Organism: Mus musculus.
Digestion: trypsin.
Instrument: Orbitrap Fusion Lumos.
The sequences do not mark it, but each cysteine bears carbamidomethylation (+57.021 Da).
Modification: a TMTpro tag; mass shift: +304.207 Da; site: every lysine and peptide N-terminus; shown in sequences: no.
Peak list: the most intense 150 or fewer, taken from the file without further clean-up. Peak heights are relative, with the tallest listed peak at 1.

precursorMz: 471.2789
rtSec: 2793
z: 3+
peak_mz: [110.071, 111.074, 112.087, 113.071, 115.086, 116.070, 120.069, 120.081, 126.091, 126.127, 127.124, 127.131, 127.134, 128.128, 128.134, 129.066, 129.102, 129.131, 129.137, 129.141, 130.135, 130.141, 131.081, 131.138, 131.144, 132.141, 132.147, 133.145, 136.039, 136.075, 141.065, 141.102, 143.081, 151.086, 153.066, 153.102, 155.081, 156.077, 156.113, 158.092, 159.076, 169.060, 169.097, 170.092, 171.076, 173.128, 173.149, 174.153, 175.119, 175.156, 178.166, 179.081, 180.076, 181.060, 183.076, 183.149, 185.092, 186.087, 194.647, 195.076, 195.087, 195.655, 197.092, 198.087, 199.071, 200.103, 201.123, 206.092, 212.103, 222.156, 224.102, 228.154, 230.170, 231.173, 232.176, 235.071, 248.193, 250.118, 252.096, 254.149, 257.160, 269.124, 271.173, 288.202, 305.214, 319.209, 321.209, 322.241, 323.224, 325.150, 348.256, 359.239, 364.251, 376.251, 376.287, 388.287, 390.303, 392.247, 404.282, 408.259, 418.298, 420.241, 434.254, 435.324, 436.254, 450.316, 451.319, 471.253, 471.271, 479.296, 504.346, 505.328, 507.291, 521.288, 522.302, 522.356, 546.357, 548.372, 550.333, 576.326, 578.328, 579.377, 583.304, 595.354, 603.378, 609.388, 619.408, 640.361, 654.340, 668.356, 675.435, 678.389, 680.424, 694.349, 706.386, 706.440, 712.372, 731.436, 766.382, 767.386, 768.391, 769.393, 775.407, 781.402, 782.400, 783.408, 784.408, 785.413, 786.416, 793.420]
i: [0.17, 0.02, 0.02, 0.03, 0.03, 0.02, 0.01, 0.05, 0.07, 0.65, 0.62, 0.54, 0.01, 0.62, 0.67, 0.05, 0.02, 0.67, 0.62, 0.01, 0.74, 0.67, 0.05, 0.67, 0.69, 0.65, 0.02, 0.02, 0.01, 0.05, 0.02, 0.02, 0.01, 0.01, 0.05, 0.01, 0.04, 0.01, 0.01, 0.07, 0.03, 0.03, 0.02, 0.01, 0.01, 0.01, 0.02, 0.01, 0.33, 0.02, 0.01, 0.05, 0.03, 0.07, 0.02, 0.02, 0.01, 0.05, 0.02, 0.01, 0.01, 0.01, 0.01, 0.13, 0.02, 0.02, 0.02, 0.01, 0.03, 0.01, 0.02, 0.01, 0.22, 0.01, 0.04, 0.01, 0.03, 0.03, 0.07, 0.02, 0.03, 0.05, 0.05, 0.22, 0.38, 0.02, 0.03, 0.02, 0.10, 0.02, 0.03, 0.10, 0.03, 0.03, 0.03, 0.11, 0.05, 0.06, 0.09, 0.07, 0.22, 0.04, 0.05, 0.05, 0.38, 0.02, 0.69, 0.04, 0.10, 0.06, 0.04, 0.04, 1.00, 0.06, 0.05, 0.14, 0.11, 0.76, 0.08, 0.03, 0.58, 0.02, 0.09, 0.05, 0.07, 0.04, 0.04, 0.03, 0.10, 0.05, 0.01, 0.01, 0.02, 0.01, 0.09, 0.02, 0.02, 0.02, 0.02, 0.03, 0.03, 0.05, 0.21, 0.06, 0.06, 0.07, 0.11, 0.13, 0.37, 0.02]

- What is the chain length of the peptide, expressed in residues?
  Length: 8 residues.

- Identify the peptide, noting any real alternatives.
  {"MAAQSAPK": "99%"}

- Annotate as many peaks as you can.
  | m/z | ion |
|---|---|
| 507.291 | b2 |
| 548.372 | y2 |
| 130.135 | reporter |
| 131.144 | reporter |
| 451.319 | y1 |
| 129.131 | reporter |
| 131.138 | reporter |
| 128.134 | reporter |
| 130.141 | reporter |
| 132.141 | reporter |
| 126.127 | reporter |
| 129.137 | reporter |
| 127.124 | reporter |
| 128.128 | reporter |
| 578.328 | b3 |
| 127.131 | reporter |
| 436.254 | b1 |
| 305.214 | tag ion |
| 775.407 | b5-H2O |
| 706.386 | b4 |
| 550.333 | a3 |
| 408.259 | a1 |
| 479.296 | a2 |
| 131.081 | SA-CO internal |
| 619.408 | y3 |
| 159.076 | SA internal |
| 115.086 | AA-CO internal |
| 141.102 | AP-CO internal |
| 793.420 | b5 |
| 132.147 | reporter |
| 169.097 | AP internal |
| 200.103 | AQ internal |
| 133.145 | reporter |
| 706.440 | y4 |
| 141.065 | SA-H2O internal |
| 143.081 | AA internal |
| 129.141 | reporter |
| 678.389 | a4 |
| 127.134 | reporter |

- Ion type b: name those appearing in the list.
  b1, b2, b3, b4 and b5.